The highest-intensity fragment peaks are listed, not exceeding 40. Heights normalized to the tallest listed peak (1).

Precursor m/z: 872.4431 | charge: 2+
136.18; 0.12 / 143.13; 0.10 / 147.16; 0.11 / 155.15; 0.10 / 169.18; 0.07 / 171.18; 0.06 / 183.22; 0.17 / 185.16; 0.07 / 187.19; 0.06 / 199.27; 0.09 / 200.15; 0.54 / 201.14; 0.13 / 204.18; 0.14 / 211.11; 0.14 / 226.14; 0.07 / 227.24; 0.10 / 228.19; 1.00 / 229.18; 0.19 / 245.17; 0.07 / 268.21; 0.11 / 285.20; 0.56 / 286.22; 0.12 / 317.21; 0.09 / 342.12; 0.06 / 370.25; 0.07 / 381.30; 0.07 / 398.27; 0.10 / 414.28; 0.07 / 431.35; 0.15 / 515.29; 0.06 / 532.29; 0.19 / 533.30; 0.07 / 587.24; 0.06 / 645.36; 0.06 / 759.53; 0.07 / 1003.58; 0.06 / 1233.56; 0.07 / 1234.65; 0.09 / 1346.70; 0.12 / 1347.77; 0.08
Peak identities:
147.16,y1
204.18,y2
317.21,y3
431.35,y4
532.29,y5
645.36,y6
759.53,y7
1003.58,y9
1233.56,y11
1346.70,y12
228.19,b2
285.20,b3
398.27,b4
187.19,y2-NH3
414.28,y4-NH3
515.29,y5-NH3
211.11,b2-NH3
268.21,b3-NH3
381.30,b4-NH3
200.15,a2
370.25,a4
533.30,y5 13C
1347.77,y12 13C
Likeliest peptide: NLGILDDDENLTNLGK [almost certain]
Modified residues: none; Formula: C73H122N20O29; Error: +1.7 ppm; Intensity explained: 71%; Bond coverage: 12 of 15; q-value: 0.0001; Precursor neutral mass: 1742.872 Da

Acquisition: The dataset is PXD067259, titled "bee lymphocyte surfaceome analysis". The biological material was derived from Apis mellifera. Experimental condition: material: hemocytes; extract: cell-surface tryptic shaving peptides. Proteolysis: trypsin. For these measurements the instrument was Orbitrap Exploris 240 and fragmentation was done by HCD. Low-resolution MS/MS; allow 0.5 m/z on fragment masses.